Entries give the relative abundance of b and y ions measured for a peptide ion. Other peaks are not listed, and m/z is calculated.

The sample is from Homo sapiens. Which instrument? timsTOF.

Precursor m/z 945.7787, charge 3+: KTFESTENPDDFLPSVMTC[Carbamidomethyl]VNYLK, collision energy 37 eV
469.217(580) = b8++; 506.261(241) = b4; 537.303(85) = y4; 575.257(347) = b10++; 593.293(245) = b5
632.770(144) = b11++; 636.372(224) = y5; 656.325(999) = y11++; 706.304(415) = b12++; 712.867(250) = y12++
762.846(229) = b13++; 796.402(199) = y6; 823.383(245) = b7; 854.889(288) = b15++; 897.450(38) = y7
904.423(377) = b16++; 937.426(343) = b8; 969.943(364) = b17++; 1006.976(305) = y17++; 1028.490(288) = y8
1127.559(148) = y9; 1165.538(182) = y20++; 1214.591(347) = y10; 1264.533(110) = b11; 1311.644(262) = y11
1524.685(106) = b13

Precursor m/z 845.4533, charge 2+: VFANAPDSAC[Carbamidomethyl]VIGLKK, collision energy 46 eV
247.144(849) = b2; 318.181(623) = b3; 432.224(655) = b4; 445.313(580) = y4; 503.261(999) = b5
558.397(365) = y5; 817.496(945) = y7; 975.566(817) = y9; 1187.645(376) = y11; 1258.682(537) = y12
1372.725(806) = y13

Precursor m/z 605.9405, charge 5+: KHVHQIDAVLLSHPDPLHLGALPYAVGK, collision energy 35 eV
204.134(311) = y2; 303.203(440) = y3; 365.230(386) = b3; 374.240(242) = y4; 429.733(910) = b7++
465.251(297) = b8++; 502.288(490) = b4; 514.785(999) = b9++; 537.303(534) = y5; 563.324(495) = y11++
571.327(331) = b10++; 630.347(480) = b5; 634.356(643) = y6; 668.393(376) = y13++; 739.915(579) = b13++
747.440(777) = y7; 845.955(425) = b15++; 875.499(104) = y9; 886.478(599) = y17++; 929.495(45) = b8
951.023(376) = b17++; 988.583(183) = y10; 1019.553(208) = b18++; 1028.564(104) = b9; 1141.648(104) = b10
1335.778(307) = y13

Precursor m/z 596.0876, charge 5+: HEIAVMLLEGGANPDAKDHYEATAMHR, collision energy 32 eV
267.109(442) = b2; 312.178(358) = y2; 380.193(267) = b3; 397.715(514) = b7++; 443.218(103) = y3
451.230(267) = b4; 514.255(223) = y4; 547.289(334) = b10++; 550.298(999) = b5; 558.256(287) = y9++
611.318(490) = b12++; 615.303(318) = y5; 668.340(187) = b13++; 679.817(346) = y11++; 681.339(979) = b6
686.340(414) = y6; 715.336(350) = y12++; 772.849(247) = y13++; 794.423(279) = b7; 815.383(514) = y7
821.376(927) = y14++; 942.426(310) = y17++; 970.937(474) = y18++; 978.446(338) = y8; 1115.505(207) = y9

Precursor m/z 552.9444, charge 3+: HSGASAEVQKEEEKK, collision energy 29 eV
275.208(241) = y2; 353.157(415) = b4; 395.719(759) = y6++; 440.189(488) = b5; 509.282(156) = y8++
511.226(211) = b6; 533.293(289) = y4; 562.770(54) = b11++; 640.269(999) = b7; 652.838(578) = y11++
662.336(488) = y5; 691.813(114) = b13++; 716.868(295) = y13++; 739.337(674) = b8; 755.860(572) = b14++
760.384(759) = y14++; 790.430(475) = y6; 867.396(445) = b9; 918.489(698) = y7; 1017.557(421) = y8

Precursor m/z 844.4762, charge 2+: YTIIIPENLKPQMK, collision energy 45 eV
265.118(585) = b2; 378.202(808) = b3; 406.212(59) = y3; 491.286(999) = b4; 503.265(572) = y4
604.370(519) = b5; 631.360(296) = y5; 744.444(112) = y6; 858.487(210) = y7; 944.509(302) = b8
1084.582(730) = y9; 1197.666(131) = y10; 1310.750(315) = y11; 1410.799(151) = b12

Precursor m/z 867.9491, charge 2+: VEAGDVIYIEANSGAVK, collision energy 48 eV
229.118(357) = b2; 246.181(473) = y2; 300.155(301) = b3; 317.218(309) = y3; 357.177(253) = b4
374.240(570) = y4; 461.272(730) = y5; 472.204(999) = b5; 571.272(822) = b6; 575.315(429) = y6
646.352(795) = y7; 684.356(237) = b7; 775.394(806) = y8; 847.420(369) = b8; 888.479(614) = y9
1051.542(610) = y10; 1089.546(108) = b10; 1160.583(140) = b11; 1164.626(429) = y11; 1263.694(369) = y12
1378.721(169) = y13; 1435.743(116) = y14; 1506.780(88) = y15

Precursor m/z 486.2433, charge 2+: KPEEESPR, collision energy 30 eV
272.172(202) = y2; 355.198(215) = b3; 359.204(195) = y3; 484.240(224) = b4; 488.246(195) = y4
617.289(131) = y5; 700.315(186) = b6; 746.332(468) = y6; 843.384(999) = y7

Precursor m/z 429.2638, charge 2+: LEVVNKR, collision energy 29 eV
243.134(197) = b2; 303.214(259) = y2; 342.202(471) = b3; 417.257(606) = y3; 516.325(999) = y4
615.394(939) = y5; 744.436(693) = y6

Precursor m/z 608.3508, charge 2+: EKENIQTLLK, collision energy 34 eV
387.187(960) = b3; 474.329(999) = y4; 602.387(205) = y5; 614.314(819) = b5; 715.471(960) = y6
742.373(128) = b6; 829.514(884) = y7; 956.505(602) = b8; 958.557(371) = y8

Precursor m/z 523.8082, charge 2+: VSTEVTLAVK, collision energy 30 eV
317.218(395) = y3; 430.302(621) = y4; 531.350(700) = y5; 630.419(322) = y6; 759.461(999) = y7
801.435(406) = b8; 860.509(293) = y8; 947.541(502) = y9

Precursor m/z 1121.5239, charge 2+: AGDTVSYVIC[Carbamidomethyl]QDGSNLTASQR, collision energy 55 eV
345.140(264) = b4; 444.209(999) = b5; 461.247(456) = y4; 531.241(464) = b6; 562.294(719) = y5
675.378(368) = y6; 694.304(543) = b7; 789.421(799) = y7; 793.373(719) = b8; 876.453(935) = y8
906.457(176) = b9; 933.475(440) = y9; 1048.502(288) = y10; 1176.560(759) = y11; 1336.591(360) = y12

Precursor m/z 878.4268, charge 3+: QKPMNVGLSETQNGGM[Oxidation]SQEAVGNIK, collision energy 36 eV
530.330(493) = y5; 599.297(890) = b5; 601.367(876) = y6; 657.330(671) = b12++; 698.365(725) = b6
771.372(410) = b15++; 945.500(999) = y9; 1185.593(780) = b11; 1189.060(356) = y23++